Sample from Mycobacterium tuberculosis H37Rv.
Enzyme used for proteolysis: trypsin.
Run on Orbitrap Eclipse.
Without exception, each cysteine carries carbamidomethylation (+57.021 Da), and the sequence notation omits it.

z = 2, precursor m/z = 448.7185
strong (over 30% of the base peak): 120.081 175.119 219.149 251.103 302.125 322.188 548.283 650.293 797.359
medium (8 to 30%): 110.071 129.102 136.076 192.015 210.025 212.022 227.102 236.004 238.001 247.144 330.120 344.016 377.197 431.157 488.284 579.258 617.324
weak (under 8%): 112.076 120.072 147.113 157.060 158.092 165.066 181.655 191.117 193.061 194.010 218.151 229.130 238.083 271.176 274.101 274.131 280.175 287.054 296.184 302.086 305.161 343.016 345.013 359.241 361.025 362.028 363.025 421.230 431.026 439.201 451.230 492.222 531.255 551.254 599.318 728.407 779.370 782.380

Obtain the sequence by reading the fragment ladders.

The 2+ precursor at m/z 448.7185 corresponds to a neutral mass of 895.422 Da.

y series, C-terminal end first, starting from the mass of water plus a proton (19.018):
y1 175.119: +156.101 = R
y3 377.197: +202.078 = perhaps A + M, or D + S, or T + T (order unknown)
y4 492.222: +115.025 = D
y5 579.258: +87.036 = S
y6 650.293: +71.035 = A
y7 797.359: +147.066 = F
Beyond the last y ion, up to the whole peptide (MH+): 99.07 = V

Putting the steps together: VFASD[202.078]R. This is not a full sequence.

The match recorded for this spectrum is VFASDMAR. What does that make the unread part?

202.078 Da is MA, whose residues add up to 202.078.
Peptide mass: 895.422 Da (calculated).

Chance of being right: 0.99
Fragment annotation:
120.081,imm F
158.092,y1-NH3
175.119,y1
219.149,a2
229.130,b2-H2O
247.144,b2
274.101,int. ASD
377.197,y3
492.222,y4
579.258,y5
650.293,y6
797.359,y7